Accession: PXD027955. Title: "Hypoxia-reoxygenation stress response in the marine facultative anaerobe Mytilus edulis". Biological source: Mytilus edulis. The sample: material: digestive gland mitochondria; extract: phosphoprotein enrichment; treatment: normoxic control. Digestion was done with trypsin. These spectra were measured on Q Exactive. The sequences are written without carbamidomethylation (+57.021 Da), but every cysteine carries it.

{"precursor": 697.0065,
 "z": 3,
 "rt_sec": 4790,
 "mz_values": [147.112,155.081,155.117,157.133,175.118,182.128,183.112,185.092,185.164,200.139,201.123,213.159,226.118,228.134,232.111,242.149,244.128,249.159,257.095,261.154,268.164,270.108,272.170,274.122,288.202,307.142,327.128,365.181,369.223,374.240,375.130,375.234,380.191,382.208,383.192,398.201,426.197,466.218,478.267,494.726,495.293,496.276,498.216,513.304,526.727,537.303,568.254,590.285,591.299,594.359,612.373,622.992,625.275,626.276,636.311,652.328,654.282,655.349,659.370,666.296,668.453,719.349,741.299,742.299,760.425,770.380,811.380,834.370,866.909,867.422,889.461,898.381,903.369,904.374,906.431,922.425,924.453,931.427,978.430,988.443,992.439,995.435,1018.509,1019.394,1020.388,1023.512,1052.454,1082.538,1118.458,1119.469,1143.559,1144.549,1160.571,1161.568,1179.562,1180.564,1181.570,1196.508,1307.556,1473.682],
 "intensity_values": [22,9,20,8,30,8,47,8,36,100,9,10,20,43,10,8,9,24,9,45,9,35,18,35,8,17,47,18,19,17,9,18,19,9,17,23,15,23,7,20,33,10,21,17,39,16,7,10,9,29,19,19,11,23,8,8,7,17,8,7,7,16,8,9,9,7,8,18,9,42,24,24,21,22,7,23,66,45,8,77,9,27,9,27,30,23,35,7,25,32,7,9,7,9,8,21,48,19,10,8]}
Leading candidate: QVATLVPGDGVGPDM(ox)M(ox)NSLR
Confidence: secure
Mods: oxidation on M15 and oxidation on M16
Chemical formula: C86H145N25O31S2
Monoisotopic mass: 2087.9980 Da
Precursor mass error: -0.1 ppm
Explained intensity: 40%
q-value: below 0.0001
Measured neutral mass: 2087.998 Da
Residues the ladder does not order: Q1-V2, A3-L5, P7-V11, D14-M15, M16-N17
Ions assigned:
y1+	175.118
a2+	200.139
b2+	228.134
int(PGD)	270.108
y2+	288.202
int(PGDG)	327.128
y3+	375.234
b4-H2O+	382.208
b4-NH3+	383.192
int(PGDGV)	426.197
y8-CH4SO++	466.218
y9-CH4SO++	494.726
b5-H2O+	495.293
b5-NH3+	496.276
y8++	498.216
b5+	513.304
y9++	526.727
b6-H2O+	594.359
b6+	612.373
y5+	636.311
y6-CH4SO+	719.349
y7-CH4SO+	834.370
y7+	898.381
y18-H2O++	922.425
y8-CH4SO+	931.427
y9-CH4SO+	988.443
y8+	995.435
y9+	1052.454